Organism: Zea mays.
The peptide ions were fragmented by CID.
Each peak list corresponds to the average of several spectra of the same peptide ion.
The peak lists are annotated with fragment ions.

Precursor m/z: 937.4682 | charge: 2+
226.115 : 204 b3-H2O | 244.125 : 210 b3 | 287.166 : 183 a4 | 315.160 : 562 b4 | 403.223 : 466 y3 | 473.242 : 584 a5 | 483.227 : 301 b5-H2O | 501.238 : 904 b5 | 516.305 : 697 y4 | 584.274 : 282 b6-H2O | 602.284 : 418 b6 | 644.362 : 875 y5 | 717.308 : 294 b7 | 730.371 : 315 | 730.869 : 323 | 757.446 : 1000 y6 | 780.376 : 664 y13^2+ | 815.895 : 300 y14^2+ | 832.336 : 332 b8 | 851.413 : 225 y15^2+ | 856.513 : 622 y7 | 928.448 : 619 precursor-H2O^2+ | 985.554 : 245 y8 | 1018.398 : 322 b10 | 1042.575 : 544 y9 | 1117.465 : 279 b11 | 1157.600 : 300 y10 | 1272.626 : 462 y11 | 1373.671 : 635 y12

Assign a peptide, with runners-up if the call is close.
ATAAWTDDGEVLQLLDR, firm, 99%

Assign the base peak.
That peak, m/z 757.446, is y6: the last 6 residues (LQLLDR), charge 1+.

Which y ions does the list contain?
y3, y4, y5, y6, y7, y8, y9, y10, y11, y12, y13, y14 and y15.

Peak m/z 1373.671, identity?
Assignment for m/z 1373.671: y12, i.e. the last 12 residues (TDDGEVLQLLDR), charge 1+.

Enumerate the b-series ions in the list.
b3, b4, b5, b6, b7, b8, b10 and b11.